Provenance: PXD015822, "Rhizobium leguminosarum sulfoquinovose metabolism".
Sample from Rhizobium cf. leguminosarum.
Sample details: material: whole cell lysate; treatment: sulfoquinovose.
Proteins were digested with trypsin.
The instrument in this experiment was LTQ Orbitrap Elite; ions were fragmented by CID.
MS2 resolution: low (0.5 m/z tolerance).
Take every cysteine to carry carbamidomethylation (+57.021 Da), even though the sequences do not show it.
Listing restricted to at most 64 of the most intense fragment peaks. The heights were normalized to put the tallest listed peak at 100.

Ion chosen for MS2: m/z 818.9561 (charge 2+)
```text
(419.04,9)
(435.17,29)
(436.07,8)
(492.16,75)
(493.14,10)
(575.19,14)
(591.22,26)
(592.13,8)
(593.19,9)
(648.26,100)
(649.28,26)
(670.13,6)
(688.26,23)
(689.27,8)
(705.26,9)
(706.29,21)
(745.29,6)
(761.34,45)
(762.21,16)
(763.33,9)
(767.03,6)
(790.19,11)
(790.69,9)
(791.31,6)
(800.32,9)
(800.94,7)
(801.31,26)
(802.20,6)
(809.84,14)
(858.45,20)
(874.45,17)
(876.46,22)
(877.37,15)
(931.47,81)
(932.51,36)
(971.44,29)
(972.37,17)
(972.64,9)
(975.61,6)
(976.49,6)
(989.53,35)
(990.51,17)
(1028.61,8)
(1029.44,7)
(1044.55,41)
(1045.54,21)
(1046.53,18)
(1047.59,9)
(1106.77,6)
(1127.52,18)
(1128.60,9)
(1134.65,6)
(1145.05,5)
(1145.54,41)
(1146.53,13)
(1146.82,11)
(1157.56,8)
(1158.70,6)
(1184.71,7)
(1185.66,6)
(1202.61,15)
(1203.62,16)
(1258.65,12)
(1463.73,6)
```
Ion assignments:
435.17  y(3) +PYR
492.16  y(4) +G
591.22  y(5) +V
648.26  y(6) +G
761.34  y(7) +I
874.45  y(8) +L
931.47  y(9) +G
1044.55  y(10) +L
1157.56  y(11) +I
1258.65  y(12) +T
593.19  b(6)
706.29  b(7) +L
763.33  b(8) +G
876.46  b(9) +L
989.53  b(10) +I
1046.53  b(11) +G
1145.54  b(12) +V
1202.61  b(13) +G
575.19  b(6)-H2O
688.26  b(7)-H2O
745.29  b(8)-H2O
858.45  b(9)-H2O
971.44  b(10)-H2O
1028.61  b(11)-H2O
1127.52  b(12)-H2O
1184.71  b(13)-H2O
809.84  precursor-H2O 2+
436.07  y(3) 13C
493.14  y(4) 13C
592.13  y(5) 13C
649.28  y(6) 13C
762.21  y(7) 13C
877.37  b(9) 13C
932.51  y(9) 13C
972.37  b(10)-H2O 13C
990.51  b(10) 13C
1045.54  y(10) 13C
1047.59  b(11) 13C
1128.60  b(12)-H2O 13C
1146.53  b(12) 13C
1158.70  y(11) 13C
1185.66  b(13)-H2O 13C
Best candidate: ASGYTILGLIGVGPYR (prob. 0.99)
Mods: none | Calculated mass: 1635.8984 Da | Bond coverage: 10 of 15 | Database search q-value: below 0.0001 | Observed mass: 1635.898 Da | Stretches of unproven order: A1-Y4, P14-R16